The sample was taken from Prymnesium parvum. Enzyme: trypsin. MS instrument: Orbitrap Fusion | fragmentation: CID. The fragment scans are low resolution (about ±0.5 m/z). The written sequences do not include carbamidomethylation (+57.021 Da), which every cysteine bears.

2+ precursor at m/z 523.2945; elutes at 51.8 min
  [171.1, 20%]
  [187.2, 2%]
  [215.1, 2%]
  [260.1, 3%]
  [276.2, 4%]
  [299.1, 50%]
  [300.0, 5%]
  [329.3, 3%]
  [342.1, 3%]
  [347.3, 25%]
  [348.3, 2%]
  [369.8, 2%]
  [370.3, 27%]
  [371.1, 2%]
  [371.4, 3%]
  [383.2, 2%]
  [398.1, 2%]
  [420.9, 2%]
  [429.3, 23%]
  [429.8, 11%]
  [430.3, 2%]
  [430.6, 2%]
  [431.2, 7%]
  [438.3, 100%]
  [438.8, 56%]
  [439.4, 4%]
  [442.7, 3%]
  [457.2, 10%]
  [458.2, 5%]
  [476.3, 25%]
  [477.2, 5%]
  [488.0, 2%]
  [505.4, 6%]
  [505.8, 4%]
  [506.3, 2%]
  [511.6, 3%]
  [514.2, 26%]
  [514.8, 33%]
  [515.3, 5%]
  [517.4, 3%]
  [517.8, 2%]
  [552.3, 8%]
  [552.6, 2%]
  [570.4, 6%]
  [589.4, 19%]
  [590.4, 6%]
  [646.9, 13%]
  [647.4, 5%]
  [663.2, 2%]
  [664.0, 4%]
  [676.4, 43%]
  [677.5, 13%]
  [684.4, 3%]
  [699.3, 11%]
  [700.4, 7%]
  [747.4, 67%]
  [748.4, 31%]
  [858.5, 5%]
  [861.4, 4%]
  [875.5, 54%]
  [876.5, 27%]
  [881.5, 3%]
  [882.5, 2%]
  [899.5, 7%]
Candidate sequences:
- AVQASIESLK (prob. 99%)
Theoretical neutral mass: 1044.5815 Da
Precursor mass error: -6.8 ppm
Bonds covered: 8 of 9
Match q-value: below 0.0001
Protein's organism: Prymnesium parvum
Observed mass: 1044.574 Da
Stretches of unproven order: A1-V2
Fragment matches:
438.3	y8(2+)
747.4	y7
875.5	y8
299.1	b3
676.4	y6
514.8	p-H2O(2+)
748.4	y7 M+1
370.3	b4
876.5	y8 M+1
476.3	y4
347.3	y3
429.3	a5 or y8-H2O(2+)
171.1	b2
589.4	y5
677.5	y6 M+1
699.3	b7
457.2	b5
552.3	b6-H2O
899.5	b9
590.4	y5 M+1
570.4	b6
477.2	y4 M+1
858.5	y8-NH3
881.5	b9-H2O
260.1	y2
329.3	y3-H2O